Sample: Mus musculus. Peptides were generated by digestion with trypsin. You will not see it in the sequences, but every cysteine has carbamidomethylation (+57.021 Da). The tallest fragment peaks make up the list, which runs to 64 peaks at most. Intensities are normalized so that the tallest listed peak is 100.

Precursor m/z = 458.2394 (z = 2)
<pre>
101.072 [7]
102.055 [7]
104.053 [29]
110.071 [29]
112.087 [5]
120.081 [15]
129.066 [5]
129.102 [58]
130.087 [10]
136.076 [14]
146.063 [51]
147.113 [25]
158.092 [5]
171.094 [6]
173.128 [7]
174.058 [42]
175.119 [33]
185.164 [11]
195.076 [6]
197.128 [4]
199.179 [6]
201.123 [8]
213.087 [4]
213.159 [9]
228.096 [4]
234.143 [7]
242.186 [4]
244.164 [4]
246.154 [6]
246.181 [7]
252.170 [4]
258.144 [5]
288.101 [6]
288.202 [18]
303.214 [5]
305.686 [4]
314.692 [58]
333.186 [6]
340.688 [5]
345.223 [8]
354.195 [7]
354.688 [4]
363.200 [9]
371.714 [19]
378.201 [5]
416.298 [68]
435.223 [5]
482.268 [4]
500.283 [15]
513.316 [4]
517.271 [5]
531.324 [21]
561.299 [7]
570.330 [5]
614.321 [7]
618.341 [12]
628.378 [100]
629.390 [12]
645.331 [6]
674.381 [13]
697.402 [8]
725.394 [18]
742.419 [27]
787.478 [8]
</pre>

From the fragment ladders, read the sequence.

Neutral mass 914.464 Da (precursor m/z 458.2394, 2+).

y ladder as read from the C-terminus, with water plus a proton (19.018) as the base:
y1 147.113: +128.095 = K
y2 303.214: +156.101 = R
y3 416.298: +113.084 = L/I
y4 531.324: +115.026 = D
y5 628.378: +97.054 = P
y6 742.419: +114.041 = N
Delta mass, final y ion to intact peptide (MH+): 173.05 = M with the terminal +42.01

Take a proton (1.007) as the start and read the b series from the N-terminus:
b1 174.058: +173.051 = M with the terminal +42.01
b2 288.101: +114.043 = N

The sequence assigned to this spectrum is [+42.0106]-MNPDLRK, and its computed mass is 914.464 Da. The ladders do not distinguish L from I.

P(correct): 0.99
Ions assigned:
y1	147.113
y2	303.214
y3	416.298
y4	531.324
y5	628.378
y5^2	314.692
y6	742.419
y6^2	371.714
b1	174.058
b2	288.101
y1-18	129.102
y1-17	130.087
y4-18	513.316
y5-18^2	305.686
y6-17	725.394
y6-17^2	363.200
a1	146.063
int. PD	213.087
immonium M	104.053
immonium R-17	112.087